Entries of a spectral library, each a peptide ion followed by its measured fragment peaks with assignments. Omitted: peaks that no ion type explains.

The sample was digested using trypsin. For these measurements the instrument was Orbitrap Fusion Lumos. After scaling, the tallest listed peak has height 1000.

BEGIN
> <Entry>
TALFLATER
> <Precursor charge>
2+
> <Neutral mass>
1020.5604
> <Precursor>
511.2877
| MZ | abundance | assignment |
| --- | --- | --- |
| 120.081 | 108 | imm F |
| 145.097 | 414 | a2 |
| 157.133 | 140 | int AL-CO |
| 173.092 | 480 | b2 |
| 175.119 | 100 | y1 |
| 185.128 | 46 | int AL |
| 233.164 | 177 | int LF-CO |
| 261.159 | 126 | int LF |
| 268.165 | 33 | b3-H2O |
| 286.175 | 231 | b3 |
| 287.135 | 19 | y2-NH3 |
| 304.160 | 15 | y2 |
| 374.244 | 15 | int LFL |
| 388.181 | 27 | y3-NH3 |
| 415.231 | 21 | b4-H2O |
| 433.242 | 27 | b4 |
| 459.220 | 19 | y4-NH3 |
| 476.245 | 452 | y4 |
| 572.306 | 15 | y5-NH3 |
| 589.329 | 744 | y5 |
| 718.385 | 16 | y6-H2O |
| 736.397 | 1000 | y6 |
| 849.481 | 570 | y7 |
| 920.511 | 61 | y8 |
END
Confidence: firm, 99%

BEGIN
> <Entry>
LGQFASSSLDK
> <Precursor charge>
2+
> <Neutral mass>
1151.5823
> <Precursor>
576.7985
| MZ | abundance | assignment |
| --- | --- | --- |
| 101.071 | 344 | imm Q |
| 120.080 | 118 | imm F |
| 129.102 | 168 | y1-H2O |
| 147.113 | 146 | y1 |
| 171.113 | 163 | b2 |
| 186.087 | 144 | int GQ |
| 262.140 | 132 | y2 |
| 271.176 | 67 | a3 |
| 299.170 | 497 | b3 |
| 375.223 | 80 | y3 |
| 462.253 | 161 | y4 |
| 636.318 | 581 | y6 |
| 707.355 | 843 | y7 |
| 854.424 | 1000 | y8 |
| 964.470 | 459 | y9-H2O |
| 965.456 | 71 | y9-NH3 |
| 1022.481 | 80 | y10-NH3 |
| 1039.506 | 520 | y10 |
END
Confidence: firm, 99%

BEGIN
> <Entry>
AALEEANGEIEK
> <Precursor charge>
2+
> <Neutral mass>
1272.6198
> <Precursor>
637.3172
| MZ | abundance | assignment |
| --- | --- | --- |
| 115.086 | 181 | a2 |
| 129.102 | 452 | y1-H2O |
| 130.086 | 98 | y1-NH3 |
| 143.081 | 274 | b2 |
| 147.113 | 298 | y1 |
| 215.138 | 306 | int LE-CO |
| 243.134 | 303 | int LE |
| 256.164 | 247 | b3 |
| 276.155 | 159 | y2 |
| 389.240 | 141 | y3 |
| 496.240 | 556 | b5-H2O |
| 575.300 | 211 | y5 |
| 689.344 | 307 | y6 |
| 760.383 | 741 | y7 |
| 871.418 | 129 | y8-H2O |
| 872.395 | 98 | y8-NH3 |
| 889.424 | 1000 | y8 |
| 1000.457 | 163 | y9-H2O |
| 1001.446 | 99 | y9-NH3 |
| 1018.468 | 900 | y9 |
| 1131.552 | 266 | y10 |
END
Confidence: firm, 99%

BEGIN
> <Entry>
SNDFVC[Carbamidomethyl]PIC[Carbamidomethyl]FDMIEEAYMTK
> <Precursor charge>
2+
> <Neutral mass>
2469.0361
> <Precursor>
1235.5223
| MZ | abundance | assignment |
| --- | --- | --- |
| 120.080 | 136 | imm F |
| 133.042 | 109 | imm C(cam) |
| 202.082 | 232 | b2 |
| 235.107 | 123 | int AY |
| 247.142 | 54 | int FV |
| 248.160 | 113 | y2 |
| 260.104 | 58 | int VC[Carbamidomethyl] |
| 263.101 | 114 | int DF |
| 300.082 | 102 | b3-NH3 |
| 317.108 | 1000 | b3 |
| 371.175 | 462 | int C[Carbamidomethyl]PI |
| 377.143 | 66 | int NDF |
| 379.201 | 127 | y3 |
| 423.130 | 205 | int C[Carbamidomethyl]FD |
| 436.181 | 321 | a4 |
| 446.167 | 102 | b4-H2O |
| 464.173 | 280 | b4 |
| 535.253 | 84 | a5 |
| 542.262 | 173 | y4 |
| 554.175 | 116 | int C[Carbamidomethyl]FDM |
| 563.248 | 67 | b5 |
| 613.300 | 86 | y5 |
| 633.266 | 193 | int PIC[Carbamidomethyl]FD |
| 742.346 | 117 | y6 |
| 764.310 | 81 | int PIC[Carbamidomethyl]FDM |
| 871.385 | 224 | y7 |
| 984.469 | 82 | y8 |
| 1377.607 | 94 | y11 |
| 1537.631 | 58 | y12 |
END
Confidence: firm, 99%

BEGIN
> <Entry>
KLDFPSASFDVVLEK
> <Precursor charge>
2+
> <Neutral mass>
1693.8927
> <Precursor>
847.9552
| MZ | abundance | assignment |
| --- | --- | --- |
| 120.080 | 160 | imm F |
| 129.102 | 864 | y1-H2O |
| 130.086 | 165 | y1-NH3 |
| 147.113 | 302 | y1 |
| 214.191 | 116 | a2 |
| 258.144 | 333 | y2-H2O |
| 276.154 | 243 | y2 |
| 339.204 | 183 | b3-H2O |
| 357.212 | 257 | b3 |
| 371.229 | 333 | y3-H2O |
| 389.237 | 319 | y3 |
| 476.285 | 327 | a4 |
| 488.308 | 238 | y4 |
| 504.280 | 385 | b4 |
| 587.377 | 147 | y5 |
| 605.256 | 459 | int PSASFD |
| 702.400 | 133 | y6 |
| 936.496 | 137 | y8 |
| 1094.562 | 111 | y10 |
| 1108.529 | 467 | b10 |
| 1191.620 | 1000 | y11 |
| 1207.596 | 479 | b11 |
| 1306.653 | 349 | b12 |
| 1338.684 | 111 | y12 |
| 1453.710 | 112 | y13 |
END
Confidence: firm, 99%